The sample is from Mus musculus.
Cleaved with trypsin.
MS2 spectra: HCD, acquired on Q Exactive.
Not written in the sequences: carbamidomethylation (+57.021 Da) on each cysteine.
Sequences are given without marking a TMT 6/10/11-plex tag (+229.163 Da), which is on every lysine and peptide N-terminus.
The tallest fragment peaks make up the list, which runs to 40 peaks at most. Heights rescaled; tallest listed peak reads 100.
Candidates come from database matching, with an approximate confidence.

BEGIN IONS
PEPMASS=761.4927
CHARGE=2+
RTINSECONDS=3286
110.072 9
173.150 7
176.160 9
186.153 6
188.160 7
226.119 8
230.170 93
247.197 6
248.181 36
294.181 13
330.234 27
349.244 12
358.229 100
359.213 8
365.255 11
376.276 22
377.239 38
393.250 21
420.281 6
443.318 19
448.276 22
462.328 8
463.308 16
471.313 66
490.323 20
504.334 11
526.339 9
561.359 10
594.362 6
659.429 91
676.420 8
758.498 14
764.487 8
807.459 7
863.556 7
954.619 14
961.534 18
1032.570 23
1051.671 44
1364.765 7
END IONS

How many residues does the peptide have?
10 amino acid residues.

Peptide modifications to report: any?
None to report.

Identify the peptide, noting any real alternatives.
QLPPVVPVSK
Posterior probability: 0.99
Also possible: none

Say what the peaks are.
mz,ion
376.276,y1+
463.308,y2+
659.429,y4+
758.498,y5+
954.619,y7+
1051.671,y8+
526.339,y8++
358.229,b1+
471.313,b2+
764.487,b5+
863.556,b6+
420.281,y6-H2O++
330.234,a1+
443.318,a2+
294.181,internal-PPV
393.250,internal-PPVV
230.170,cleaved tag